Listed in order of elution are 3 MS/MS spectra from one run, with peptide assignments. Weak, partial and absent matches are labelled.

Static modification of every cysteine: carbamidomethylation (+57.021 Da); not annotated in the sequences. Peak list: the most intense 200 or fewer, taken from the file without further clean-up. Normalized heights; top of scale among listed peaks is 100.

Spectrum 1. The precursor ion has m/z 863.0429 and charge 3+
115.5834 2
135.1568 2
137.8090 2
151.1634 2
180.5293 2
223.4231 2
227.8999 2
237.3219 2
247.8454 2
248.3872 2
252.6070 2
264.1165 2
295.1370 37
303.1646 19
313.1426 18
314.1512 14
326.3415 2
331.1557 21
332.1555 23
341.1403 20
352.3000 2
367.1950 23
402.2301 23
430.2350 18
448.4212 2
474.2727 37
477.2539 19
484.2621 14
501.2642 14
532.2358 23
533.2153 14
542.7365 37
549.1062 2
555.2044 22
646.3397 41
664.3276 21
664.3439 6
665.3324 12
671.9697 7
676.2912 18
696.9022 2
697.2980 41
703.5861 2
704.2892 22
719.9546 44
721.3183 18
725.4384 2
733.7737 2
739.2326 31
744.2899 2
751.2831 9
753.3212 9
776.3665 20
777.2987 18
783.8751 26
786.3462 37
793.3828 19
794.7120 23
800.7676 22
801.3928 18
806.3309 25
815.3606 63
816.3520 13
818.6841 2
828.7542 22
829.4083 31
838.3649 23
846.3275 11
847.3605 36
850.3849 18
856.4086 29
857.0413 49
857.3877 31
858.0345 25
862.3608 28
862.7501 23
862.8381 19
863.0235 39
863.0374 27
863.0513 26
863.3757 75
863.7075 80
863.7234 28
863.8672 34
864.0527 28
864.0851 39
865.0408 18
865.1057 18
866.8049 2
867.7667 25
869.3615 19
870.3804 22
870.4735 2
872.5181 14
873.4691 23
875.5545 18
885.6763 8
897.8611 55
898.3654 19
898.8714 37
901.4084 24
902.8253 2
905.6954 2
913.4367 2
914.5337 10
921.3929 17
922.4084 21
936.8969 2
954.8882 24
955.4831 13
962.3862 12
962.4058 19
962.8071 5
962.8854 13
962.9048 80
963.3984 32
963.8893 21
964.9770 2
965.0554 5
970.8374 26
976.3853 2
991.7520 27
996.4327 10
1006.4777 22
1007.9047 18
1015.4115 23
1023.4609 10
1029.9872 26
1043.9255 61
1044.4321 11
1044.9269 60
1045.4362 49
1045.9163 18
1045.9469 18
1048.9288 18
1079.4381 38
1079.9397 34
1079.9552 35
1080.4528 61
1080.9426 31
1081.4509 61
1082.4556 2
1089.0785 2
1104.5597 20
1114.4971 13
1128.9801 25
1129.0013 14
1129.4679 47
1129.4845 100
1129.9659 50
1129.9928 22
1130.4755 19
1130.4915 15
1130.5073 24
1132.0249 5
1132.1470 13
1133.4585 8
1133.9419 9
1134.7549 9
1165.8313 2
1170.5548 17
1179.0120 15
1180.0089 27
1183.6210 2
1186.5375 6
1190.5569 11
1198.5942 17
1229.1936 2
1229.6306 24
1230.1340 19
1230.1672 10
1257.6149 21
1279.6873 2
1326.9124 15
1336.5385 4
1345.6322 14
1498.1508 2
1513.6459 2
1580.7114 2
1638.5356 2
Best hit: GSSVVAYEGQSWHDYCFHCKK[Acetyl]
Posterior probability: 30%
Runners-up: GSSVVAYEGQSWHDYCFHCK[Acetyl]K (confidence 10%)
Too few site-determining ions to place the modification firmly.
Ions assigned (best match): 303.16 = a4, 331.16 = b4, 402.23 = a5, 430.24 = b5, 477.25 = y3, 501.26 = b6, 542.74 = y7(2+), 664.33 = b7, 665.33 = b7 M+1, 753.32 = y10-NH3(2+), 793.38 = b8, 850.38 = b9, 857.04 = precursor-H2O(3+), 863.04 = precursor(3+), 863.38 = precursor(3+) M+1, 863.71 = precursor(3+) M+2, 869.36 = y12(2+), 897.86 = y13(2+), 898.37 = y13(2+) M+1, 898.87 = y13(2+) M+2, 921.39 = y6, 962.41 = y14(2+), 1043.93 = y15(2+), 1044.43 = y15(2+) M+1, 1079.44 = y16(2+), 1079.94 = y16(2+) M+1, 1128.98 = y17(2+), 1336.54 = y9

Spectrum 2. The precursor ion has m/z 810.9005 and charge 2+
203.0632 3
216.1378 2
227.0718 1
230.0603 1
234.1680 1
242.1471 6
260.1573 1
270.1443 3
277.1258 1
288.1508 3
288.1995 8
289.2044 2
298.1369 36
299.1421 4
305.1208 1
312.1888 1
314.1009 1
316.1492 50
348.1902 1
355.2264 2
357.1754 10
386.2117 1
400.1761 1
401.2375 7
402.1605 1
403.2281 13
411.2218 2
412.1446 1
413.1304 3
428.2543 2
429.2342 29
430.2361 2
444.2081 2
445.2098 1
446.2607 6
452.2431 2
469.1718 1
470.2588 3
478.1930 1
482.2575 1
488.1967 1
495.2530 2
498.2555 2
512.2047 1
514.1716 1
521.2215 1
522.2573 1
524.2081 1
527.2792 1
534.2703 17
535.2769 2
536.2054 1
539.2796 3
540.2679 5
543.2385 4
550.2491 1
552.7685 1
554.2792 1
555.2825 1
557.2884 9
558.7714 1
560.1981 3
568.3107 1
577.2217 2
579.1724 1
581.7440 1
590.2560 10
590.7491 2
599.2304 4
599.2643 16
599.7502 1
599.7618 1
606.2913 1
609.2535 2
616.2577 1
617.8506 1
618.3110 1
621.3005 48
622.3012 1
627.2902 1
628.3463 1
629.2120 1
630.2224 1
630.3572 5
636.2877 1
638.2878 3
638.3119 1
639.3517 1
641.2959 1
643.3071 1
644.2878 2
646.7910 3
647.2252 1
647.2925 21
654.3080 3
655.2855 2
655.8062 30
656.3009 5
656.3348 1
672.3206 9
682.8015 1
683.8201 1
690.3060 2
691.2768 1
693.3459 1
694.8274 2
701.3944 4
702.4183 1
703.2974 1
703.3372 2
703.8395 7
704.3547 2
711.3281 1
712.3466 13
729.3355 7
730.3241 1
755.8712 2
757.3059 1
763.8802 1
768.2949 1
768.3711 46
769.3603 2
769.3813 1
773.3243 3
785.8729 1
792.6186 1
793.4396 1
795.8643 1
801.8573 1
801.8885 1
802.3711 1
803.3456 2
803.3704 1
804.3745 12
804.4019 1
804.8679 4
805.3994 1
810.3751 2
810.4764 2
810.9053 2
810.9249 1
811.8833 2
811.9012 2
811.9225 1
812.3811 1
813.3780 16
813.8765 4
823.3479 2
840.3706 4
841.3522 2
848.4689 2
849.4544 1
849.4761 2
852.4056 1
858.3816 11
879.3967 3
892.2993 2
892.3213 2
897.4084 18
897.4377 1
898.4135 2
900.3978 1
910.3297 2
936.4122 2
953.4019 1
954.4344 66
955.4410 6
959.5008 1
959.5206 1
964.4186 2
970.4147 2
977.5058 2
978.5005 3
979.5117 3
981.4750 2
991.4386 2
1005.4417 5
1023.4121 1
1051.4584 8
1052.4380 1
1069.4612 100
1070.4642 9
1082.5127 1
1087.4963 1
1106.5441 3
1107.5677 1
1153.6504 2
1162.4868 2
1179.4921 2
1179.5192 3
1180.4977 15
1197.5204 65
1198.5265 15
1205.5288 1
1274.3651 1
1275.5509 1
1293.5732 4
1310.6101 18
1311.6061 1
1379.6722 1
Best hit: IENSAEEFALYVVH
Posterior probability: 45%
Ions assigned: 357.18 = b3, 444.21 = b4, 445.21 = b4 M+1, 630.36 = y5, 644.29 = b6, 701.39 = y6, 773.32 = b7, 801.89 = precursor-H2O(2+), 802.37 = precursor-NH3(2+), 848.47 = y7, 849.48 = y7 M+1, 959.50 = y8-H2O, 977.51 = y8, 978.50 = y8 M+1, 991.44 = b9, 1087.50 = b10-NH3, 1106.54 = y9

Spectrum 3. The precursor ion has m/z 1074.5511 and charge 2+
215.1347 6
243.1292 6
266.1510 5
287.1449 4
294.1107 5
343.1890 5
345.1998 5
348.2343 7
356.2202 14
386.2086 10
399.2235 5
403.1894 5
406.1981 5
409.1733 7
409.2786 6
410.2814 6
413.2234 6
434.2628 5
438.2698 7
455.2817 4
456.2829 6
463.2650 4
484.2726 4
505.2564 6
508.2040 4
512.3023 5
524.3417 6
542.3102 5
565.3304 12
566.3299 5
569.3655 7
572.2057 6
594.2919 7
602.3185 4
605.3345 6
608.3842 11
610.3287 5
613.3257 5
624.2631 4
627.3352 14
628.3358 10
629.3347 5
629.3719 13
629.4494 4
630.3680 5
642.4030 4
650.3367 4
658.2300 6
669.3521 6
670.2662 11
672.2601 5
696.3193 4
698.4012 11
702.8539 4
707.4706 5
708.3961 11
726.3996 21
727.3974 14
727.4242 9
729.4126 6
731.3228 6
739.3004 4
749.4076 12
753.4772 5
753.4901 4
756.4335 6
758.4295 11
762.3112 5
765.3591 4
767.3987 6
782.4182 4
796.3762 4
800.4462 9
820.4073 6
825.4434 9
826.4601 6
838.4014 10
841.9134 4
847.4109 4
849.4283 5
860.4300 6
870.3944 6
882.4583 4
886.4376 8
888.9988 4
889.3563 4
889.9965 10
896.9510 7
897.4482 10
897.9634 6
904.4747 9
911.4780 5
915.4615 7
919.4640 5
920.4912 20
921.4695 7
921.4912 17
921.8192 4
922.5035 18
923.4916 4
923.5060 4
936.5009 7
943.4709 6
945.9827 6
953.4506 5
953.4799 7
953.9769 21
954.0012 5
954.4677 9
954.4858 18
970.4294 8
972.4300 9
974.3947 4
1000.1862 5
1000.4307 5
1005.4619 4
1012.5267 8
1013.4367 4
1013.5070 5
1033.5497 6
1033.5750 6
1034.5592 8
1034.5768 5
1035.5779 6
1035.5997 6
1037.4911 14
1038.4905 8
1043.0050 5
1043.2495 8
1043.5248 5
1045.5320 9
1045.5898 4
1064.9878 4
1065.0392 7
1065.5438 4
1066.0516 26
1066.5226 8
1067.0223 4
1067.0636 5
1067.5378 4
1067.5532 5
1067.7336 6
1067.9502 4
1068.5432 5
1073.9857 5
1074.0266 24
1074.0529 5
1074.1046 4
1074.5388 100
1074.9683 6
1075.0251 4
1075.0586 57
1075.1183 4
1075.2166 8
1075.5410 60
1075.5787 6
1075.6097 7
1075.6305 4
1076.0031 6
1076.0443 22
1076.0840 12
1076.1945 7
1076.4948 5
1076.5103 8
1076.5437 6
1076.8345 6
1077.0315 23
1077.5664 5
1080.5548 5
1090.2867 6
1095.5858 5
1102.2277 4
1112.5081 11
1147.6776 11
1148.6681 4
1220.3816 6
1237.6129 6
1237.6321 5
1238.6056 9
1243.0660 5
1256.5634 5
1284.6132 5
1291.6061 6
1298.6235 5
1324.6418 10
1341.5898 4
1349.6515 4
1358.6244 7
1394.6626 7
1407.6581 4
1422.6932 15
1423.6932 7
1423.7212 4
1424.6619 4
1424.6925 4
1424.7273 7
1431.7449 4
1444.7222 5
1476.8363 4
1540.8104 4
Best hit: EILVGDVGQTVD[Dehydrated]DPYATFVK
Posterior probability: 45%
Runners-up: EILVGDVGQTVDD[Dehydrated]PYATFVK (confidence 45%)
Too few site-determining ions to place the modification firmly.
Ions assigned (best match): 215.13 = a2, 243.13 = b2, 356.22 = b3, 409.17 = int VD[Dehydrated]DP, 455.28 = b4, 512.30 = b5, 565.33 = y5, 566.33 = y5 M+1, 627.34 = b6, 628.34 = b6 M+1, 629.33 = b6 M+2, 698.40 = a7, 702.85 = y13-H2O(2+), 708.40 = b7-H2O, 726.40 = b7, 727.40 = b7 M+1, 825.44 = y7, 838.40 = y16-H2O(2+), 847.41 = y16(2+), 896.95 = y17(2+), 897.45 = y17(2+) M+1, 911.48 = b9, 953.48 = y18(2+), 1012.53 = b10, 1037.49 = y9, 1038.49 = y9 M+1, 1066.05 = precursor-NH3(2+), 1074.54 = precursor(2+), 1237.61 = y11, 1422.69 = y13, 1423.69 = y13 M+1, 1424.69 = y13 M+2

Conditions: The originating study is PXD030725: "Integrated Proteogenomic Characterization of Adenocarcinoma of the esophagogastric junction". The biological source of the sample is Homo sapiens. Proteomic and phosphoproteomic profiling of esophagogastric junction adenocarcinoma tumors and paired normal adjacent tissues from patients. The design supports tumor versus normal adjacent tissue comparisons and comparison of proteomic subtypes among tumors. Sample details: material: esophagogastric junction tissue. Enzyme: trypsin. Data acquired on autoflex.